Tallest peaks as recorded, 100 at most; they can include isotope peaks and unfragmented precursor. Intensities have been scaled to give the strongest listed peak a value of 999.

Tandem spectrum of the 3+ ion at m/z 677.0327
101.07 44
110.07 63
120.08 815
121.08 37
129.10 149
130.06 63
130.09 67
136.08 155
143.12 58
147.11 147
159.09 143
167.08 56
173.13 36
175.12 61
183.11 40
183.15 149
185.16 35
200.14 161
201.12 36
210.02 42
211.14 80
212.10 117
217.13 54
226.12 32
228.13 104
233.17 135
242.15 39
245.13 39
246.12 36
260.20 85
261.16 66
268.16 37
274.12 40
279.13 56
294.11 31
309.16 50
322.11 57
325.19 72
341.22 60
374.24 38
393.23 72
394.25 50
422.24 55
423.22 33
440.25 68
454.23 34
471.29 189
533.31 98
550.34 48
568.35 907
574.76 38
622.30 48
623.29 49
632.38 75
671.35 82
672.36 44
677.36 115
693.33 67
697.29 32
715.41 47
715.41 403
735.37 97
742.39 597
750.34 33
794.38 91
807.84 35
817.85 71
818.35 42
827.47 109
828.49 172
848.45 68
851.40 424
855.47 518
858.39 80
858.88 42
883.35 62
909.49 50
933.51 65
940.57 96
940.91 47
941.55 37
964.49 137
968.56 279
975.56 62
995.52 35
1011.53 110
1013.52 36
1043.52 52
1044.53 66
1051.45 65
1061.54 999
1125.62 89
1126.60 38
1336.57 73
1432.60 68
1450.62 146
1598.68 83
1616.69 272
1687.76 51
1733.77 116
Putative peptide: GRGEASLAILPLGTANDFAR (99%)
Modifications: none
Error: +0.5 ppm
Intensity explained: 40%
Backbone bonds with an ion: 11 of 19
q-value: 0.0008
Observed mass: 2028.076 Da
Order not fixed by the main ion series: G1-L7, N16-D17, F18-A19
Fragment ions: 120.08 imm(F), 121.08 imm(F) isotope, 175.12 y1, 393.23 y3, 440.25 PLGTA internal, 533.31 b11++, 622.30 y5, 671.35 b7, 693.33 y6, 742.39 b8, 794.38 y7, 827.47 a9, 851.40 y8, 855.47 b9, 940.57 a10, 964.49 y9, 968.56 b10, 1043.52 y10-H2O, 1044.53 y10-H2O isotope, 1061.54 y10

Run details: Enzyme used for proteolysis: trypsin. Where isotope peaks gave a fragment's charge, it was converted to its singly charged m/z.